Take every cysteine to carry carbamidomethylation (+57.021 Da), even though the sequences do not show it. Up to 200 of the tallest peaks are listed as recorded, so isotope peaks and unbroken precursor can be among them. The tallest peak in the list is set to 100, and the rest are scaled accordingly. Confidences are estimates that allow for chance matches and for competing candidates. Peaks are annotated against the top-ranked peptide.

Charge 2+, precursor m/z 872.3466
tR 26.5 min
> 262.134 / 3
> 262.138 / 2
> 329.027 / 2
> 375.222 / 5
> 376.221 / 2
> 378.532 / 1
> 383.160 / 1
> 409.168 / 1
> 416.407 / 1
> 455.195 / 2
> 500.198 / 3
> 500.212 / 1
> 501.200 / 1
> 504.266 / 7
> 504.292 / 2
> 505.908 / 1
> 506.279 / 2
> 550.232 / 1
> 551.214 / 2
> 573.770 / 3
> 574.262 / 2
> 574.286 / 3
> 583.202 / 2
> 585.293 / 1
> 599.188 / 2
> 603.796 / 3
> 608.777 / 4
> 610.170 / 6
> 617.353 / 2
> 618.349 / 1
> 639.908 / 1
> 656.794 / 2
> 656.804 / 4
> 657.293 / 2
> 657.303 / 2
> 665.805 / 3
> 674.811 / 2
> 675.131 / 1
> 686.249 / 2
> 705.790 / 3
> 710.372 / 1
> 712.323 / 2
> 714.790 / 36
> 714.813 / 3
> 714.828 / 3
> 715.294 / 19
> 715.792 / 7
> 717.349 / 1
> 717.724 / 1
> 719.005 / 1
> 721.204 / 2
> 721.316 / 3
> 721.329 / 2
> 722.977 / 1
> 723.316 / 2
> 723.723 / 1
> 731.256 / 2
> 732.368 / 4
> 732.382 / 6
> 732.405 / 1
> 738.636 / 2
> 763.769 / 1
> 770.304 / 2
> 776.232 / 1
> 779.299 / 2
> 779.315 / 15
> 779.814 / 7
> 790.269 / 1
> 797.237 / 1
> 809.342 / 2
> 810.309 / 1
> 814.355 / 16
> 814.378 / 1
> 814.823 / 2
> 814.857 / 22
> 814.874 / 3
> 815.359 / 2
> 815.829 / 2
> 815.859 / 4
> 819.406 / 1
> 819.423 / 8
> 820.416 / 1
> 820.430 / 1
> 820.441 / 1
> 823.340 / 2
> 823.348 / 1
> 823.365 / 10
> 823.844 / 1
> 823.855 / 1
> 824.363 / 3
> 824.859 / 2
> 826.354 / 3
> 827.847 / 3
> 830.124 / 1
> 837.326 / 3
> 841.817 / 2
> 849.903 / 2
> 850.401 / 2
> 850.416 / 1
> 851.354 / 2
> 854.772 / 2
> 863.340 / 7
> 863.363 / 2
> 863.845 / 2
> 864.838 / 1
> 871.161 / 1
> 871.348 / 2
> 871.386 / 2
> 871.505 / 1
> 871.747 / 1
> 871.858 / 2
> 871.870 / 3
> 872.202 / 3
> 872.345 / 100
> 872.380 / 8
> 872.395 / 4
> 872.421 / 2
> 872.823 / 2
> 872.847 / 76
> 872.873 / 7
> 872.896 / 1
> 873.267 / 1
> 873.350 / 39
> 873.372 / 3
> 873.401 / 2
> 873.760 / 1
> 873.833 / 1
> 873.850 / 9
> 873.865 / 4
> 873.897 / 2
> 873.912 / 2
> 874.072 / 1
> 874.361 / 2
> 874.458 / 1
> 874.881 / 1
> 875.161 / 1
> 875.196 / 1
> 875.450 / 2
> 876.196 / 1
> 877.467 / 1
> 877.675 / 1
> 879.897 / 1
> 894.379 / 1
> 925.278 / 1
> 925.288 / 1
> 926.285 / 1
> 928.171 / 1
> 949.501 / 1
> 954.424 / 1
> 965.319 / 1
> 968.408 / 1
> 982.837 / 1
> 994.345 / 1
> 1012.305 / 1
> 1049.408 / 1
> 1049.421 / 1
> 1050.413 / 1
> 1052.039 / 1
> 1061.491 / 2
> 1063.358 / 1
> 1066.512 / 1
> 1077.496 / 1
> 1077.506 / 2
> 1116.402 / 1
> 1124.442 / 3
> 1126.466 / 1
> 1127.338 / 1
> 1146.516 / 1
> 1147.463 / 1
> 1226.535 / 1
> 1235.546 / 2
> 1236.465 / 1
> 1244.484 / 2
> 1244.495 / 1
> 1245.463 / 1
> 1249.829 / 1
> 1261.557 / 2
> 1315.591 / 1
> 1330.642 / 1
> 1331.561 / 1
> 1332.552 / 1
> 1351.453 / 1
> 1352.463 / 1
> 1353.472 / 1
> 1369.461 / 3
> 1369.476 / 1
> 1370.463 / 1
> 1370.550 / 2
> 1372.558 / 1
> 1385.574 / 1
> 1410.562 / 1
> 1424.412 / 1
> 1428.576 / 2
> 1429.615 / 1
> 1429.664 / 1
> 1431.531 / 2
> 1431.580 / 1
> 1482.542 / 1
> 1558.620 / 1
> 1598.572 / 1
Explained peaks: 262.14: y2, 375.22: y3, 504.27: y4, 617.35: y5, 732.38: y6, 819.42: y7, 1077.51: y9, 1244.50: y10, 1428.58: y12, 714.79: y12 2+, 779.32: y13 2+, 500.20: b5, 925.28: b8, 1012.31: b9, 1127.34: b10, 1369.46: b12, 1482.54: b13, 1146.52: y10-H3PO4, 573.77: y10-H3PO4 2+, 1410.56: y12-H2O, 665.81: y12-H3PO4 2+, 705.79: y12-H2O 2+, 770.30: y13-H2O 2+, 1351.45: b12-H2O, 823.37: p-H3PO4 2+, 863.34: p-H2O 2+, 872.35: p 2+, 610.17: internal-PSS[Phospho]EE, 501.20: b5 iso1, 715.29: y12 2+ iso1, 715.79: y12 2+ iso2, 779.81: y13 2+ iso1, 820.43: y7 iso1, 863.85: p-H2O 2+ iso1, 926.29: b8 iso1, 1352.46: b12-H2O iso1, 1353.47: b12-H2O iso2, 1370.46: b12 iso1
Peptide matches:
* ADEPSS[Phospho]EESDLEIDK - very strong, 98%
Modified residues: phosphorylation on S6
Monoisotopic mass: 1742.6772 Da
Intensity explained: 39%
Cleavages seen: 10 of 14
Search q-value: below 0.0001
Measured neutral mass: 1742.679 Da
Residues the ladder does not order: A1-D2, P4-S5, D14-K15

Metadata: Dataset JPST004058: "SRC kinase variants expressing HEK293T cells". The sample is from Homo sapiens. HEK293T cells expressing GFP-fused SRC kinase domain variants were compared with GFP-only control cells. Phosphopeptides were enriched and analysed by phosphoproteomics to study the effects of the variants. Sample details: strain: HEK293T; material: cell lysate; extract: TiO2 phosphopeptide enrichment. The proteins were cleaved with trypsin.